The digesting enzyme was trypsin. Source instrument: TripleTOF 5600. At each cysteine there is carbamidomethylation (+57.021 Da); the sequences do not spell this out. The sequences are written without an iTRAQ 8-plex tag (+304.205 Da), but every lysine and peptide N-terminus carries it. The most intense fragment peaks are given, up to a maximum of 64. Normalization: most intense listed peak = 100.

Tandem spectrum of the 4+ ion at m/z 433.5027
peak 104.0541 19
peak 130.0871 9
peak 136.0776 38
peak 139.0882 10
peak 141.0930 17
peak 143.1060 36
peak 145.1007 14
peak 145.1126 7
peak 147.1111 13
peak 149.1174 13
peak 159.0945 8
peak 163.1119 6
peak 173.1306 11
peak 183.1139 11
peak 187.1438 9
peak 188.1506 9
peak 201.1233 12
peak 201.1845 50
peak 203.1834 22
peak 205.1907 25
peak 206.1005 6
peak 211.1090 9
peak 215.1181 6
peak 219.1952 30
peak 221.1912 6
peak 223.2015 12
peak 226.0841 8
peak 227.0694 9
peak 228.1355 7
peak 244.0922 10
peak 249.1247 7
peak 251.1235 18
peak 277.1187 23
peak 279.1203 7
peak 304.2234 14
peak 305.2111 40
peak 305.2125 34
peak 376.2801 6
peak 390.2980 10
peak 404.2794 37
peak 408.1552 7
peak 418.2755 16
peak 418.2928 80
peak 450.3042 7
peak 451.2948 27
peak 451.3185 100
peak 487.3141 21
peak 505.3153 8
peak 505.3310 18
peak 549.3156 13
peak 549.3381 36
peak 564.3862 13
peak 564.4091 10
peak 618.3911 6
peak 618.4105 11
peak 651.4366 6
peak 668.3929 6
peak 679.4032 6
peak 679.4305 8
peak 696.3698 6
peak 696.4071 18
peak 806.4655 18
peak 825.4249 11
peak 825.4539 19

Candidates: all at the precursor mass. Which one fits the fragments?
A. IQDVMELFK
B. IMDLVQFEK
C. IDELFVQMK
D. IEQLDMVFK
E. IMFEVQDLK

Answer: E, IMFEVQDLK. b and y ions that find a matching peak: 2 for A, 3 for B, 2 for C, 2 for D and 7 for E.

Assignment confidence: almost certain, 99%
Fragment ions: 104.05 = M immonium | 305.21 = cleaved tag | 390.30 = a1 | 418.29 = b1 | 451.32 = y1 | 549.34 = b2 | 564.41 = y2 | 679.43 = y3 | 696.41 = b3 | 825.45 = b4